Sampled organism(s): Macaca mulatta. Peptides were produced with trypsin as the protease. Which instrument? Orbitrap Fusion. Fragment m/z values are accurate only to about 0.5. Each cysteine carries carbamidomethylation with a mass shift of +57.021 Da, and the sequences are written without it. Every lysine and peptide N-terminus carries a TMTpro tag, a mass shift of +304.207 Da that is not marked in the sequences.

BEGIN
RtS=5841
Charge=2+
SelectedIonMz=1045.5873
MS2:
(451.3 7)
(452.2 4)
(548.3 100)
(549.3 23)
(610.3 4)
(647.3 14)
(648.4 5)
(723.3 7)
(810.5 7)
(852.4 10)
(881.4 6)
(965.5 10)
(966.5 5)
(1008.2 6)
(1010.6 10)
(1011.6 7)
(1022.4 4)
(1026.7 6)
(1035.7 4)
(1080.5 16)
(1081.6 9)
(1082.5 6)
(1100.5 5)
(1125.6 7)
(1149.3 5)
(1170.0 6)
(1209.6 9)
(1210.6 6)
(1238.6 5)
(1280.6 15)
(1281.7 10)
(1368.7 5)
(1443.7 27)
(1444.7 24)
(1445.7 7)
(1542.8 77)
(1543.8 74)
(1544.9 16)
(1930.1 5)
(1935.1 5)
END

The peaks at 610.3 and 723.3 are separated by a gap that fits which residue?
A gap of 113.0 fits leucine or isoleucine (L/I), residue mass 113.1.

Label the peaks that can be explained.
y1 (451.3), b1 (452.2), y2 (548.3), y2 iso1 (549.3), b3 (610.3), y3 (647.3), y3 iso1 (648.4), b4 (723.3), y4 (810.5), b5 (852.4), y5 (881.4), b6 (965.5), b6 iso1 (966.5), y6 (1010.6), y6 iso1 (1011.6), b7 (1080.5), b7 iso1 (1081.6), y7 (1125.6), b8 (1209.6), b8 iso1 (1210.6), y8 (1238.6), b9 (1280.6), b9 iso1 (1281.7), b10 (1443.7), b10 iso1 (1444.7), b11 (1542.8), b11 iso1 (1543.8)

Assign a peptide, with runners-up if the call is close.
FSALELDEAYVPK
Match confidence: 0.99
Next best: none close

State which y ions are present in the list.
y1, y2, y3, y4, y5, y6, y7 and y8.